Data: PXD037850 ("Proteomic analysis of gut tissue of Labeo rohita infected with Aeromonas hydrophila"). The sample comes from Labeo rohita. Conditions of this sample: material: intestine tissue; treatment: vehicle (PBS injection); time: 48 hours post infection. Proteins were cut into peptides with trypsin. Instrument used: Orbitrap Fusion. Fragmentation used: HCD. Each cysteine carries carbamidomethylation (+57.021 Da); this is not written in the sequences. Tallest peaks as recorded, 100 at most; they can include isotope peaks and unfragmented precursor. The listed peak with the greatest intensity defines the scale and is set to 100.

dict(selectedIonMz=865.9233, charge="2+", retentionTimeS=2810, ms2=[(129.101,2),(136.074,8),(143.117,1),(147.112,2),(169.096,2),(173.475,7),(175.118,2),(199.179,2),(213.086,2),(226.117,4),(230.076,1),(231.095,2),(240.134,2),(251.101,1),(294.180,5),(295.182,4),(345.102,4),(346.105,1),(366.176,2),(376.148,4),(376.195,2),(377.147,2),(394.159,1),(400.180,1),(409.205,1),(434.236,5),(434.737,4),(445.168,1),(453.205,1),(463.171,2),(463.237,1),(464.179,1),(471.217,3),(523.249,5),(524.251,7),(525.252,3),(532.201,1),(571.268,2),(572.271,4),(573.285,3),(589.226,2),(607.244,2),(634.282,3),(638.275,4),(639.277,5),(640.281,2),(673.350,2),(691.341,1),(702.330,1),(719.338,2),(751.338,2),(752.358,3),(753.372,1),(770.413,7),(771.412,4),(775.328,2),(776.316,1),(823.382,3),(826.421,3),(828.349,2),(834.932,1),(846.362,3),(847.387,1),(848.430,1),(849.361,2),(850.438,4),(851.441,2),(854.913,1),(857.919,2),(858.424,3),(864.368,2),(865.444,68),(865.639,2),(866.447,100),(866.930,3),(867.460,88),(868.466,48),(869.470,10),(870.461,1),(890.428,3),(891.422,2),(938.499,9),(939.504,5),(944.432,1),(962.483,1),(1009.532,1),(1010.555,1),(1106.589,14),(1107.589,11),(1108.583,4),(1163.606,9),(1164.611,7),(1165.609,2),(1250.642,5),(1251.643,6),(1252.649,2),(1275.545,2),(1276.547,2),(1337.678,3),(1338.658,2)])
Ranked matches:
#1 ETYSSGPAAPPPISGGSR (0.99)
Backbone bonds with an ion: 12 of 17 | Measured neutral mass: 1729.832 Da | Order taken from the database: E1-T2, P12-S14, G15-S17
Identified fragments: 175.118 y1, 376.195 y4, 673.350 y7, 770.413 y8, 434.236 y9 2+, 938.499 y10, 1009.532 y11, 1106.589 y12, 1163.606 y13, 1250.642 y14, 1337.678 y15, 231.095 b2, 394.159 b3, 753.372 y8-NH3, 850.438 y9-NH3, 213.086 b2-H2O, 376.148 b3-H2O, 463.171 b4-H2O, 607.244 b6-H2O, 775.328 b8-H2O, 846.362 b9-H2O, 226.117 int. GPA, 240.134 int. PAA, 136.074 immonium Y, 377.147 b3-H2O isotope, 434.737 y9 2+ isotope, 771.412 y8 isotope, 851.441 y9-NH3 isotope, 939.504 y10 isotope, 1107.589 y12 isotope, 1108.583 y12 2nd isotope, 1164.611 y13 isotope, 1165.609 y13 2nd isotope, 1251.643 y14 isotope, 1252.649 y14 2nd isotope